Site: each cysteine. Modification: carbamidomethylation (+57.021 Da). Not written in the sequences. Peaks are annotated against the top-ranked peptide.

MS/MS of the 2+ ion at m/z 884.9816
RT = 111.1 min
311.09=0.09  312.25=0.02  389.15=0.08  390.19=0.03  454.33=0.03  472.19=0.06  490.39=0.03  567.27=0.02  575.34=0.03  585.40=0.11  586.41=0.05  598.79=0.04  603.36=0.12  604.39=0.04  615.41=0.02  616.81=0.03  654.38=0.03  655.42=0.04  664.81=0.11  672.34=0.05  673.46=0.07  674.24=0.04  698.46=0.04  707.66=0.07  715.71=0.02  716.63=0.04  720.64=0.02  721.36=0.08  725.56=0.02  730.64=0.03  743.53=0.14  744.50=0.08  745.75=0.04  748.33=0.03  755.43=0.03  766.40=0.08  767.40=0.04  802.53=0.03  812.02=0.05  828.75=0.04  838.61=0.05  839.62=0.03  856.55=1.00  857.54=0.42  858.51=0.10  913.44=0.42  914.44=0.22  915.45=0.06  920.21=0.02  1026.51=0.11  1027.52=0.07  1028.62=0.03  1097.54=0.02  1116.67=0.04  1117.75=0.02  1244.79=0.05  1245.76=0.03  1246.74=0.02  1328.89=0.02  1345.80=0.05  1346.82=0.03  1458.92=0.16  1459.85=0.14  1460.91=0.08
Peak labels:
y2: 311.09
b4: 454.33
b6-18: 654.38
b6-17: 655.42
b6: 672.34
b7-18: 725.56
b7: 743.53
b7 M+1: 744.50
b8-18: 838.61
b8: 856.55
b8 M+1: 857.54
y7: 913.44
y7 M+1: 914.44
y8: 1026.51
y8 M+1: 1027.52
y9: 1097.54
b10: 1116.67
b10 M+1: 1117.75
b11: 1244.79
b11 M+1: 1245.76
b12: 1345.80
b12 M+1: 1346.82
b13: 1458.92
b13 M+1: 1459.85
Call: KLVLSMALPYQTIYE
Assignment confidence: firm, 98%
Mods: none
Formula: C83H133N17O23S
Theoretical neutral mass: 1767.9481 Da
Backbone bonds with an ion: 8 of 14
Protein: ATP synthase subunit delta, mitochondrial (atp16, Q9P6R6)
Residues: 37-51
Species: Schizosaccharomyces pombe
Precursor neutral mass: 1767.949 Da

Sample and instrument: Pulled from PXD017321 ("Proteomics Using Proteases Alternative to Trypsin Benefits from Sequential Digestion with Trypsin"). The analysed material came from Schizosaccharomyces pombe OY26. Conditions of this sample: strain: oy26; material: whole cell lysate; extract: in-gel digest with GluC. The proteins had been digested by Glu-C. The instrument in this experiment was LTQ Orbitrap Elite; ions were fragmented by CID. Fragment m/z values are accurate only to about 0.5.